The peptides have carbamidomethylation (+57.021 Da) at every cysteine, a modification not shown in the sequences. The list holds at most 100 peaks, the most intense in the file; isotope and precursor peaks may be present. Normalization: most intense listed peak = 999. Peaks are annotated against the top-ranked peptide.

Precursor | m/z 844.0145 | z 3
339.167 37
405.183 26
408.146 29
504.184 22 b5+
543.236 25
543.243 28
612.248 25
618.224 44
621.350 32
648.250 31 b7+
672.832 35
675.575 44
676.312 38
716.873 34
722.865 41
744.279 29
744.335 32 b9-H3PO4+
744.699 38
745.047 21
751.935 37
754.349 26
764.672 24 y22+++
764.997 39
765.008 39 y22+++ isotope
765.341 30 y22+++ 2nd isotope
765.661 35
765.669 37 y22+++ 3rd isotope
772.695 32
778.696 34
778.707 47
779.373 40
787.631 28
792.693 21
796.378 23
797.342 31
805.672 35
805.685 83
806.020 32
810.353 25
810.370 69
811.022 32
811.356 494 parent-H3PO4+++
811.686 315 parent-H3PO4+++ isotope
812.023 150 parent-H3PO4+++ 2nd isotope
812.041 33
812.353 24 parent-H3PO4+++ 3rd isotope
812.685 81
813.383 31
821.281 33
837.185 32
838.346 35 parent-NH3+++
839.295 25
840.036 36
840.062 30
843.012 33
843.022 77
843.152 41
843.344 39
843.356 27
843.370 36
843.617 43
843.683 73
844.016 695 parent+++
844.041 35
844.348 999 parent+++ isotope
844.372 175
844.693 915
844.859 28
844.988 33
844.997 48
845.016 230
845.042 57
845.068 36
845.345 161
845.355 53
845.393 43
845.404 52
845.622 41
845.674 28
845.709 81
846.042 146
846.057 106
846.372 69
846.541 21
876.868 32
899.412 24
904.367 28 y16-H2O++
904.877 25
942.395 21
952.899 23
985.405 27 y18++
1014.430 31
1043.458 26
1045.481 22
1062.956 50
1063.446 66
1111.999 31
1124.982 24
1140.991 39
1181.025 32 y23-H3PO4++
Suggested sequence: AS[Phospho]PAPGSGHPEGPGAHLDMNS[Phospho]LDR
Certainty: 60%
Other contenders: -
Observed mass: 2529.022 Da

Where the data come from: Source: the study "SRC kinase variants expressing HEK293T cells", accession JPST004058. Sampled organism(s): Homo sapiens. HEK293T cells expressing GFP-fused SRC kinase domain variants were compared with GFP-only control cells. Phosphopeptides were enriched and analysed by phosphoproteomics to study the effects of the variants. enzyme=trypsin.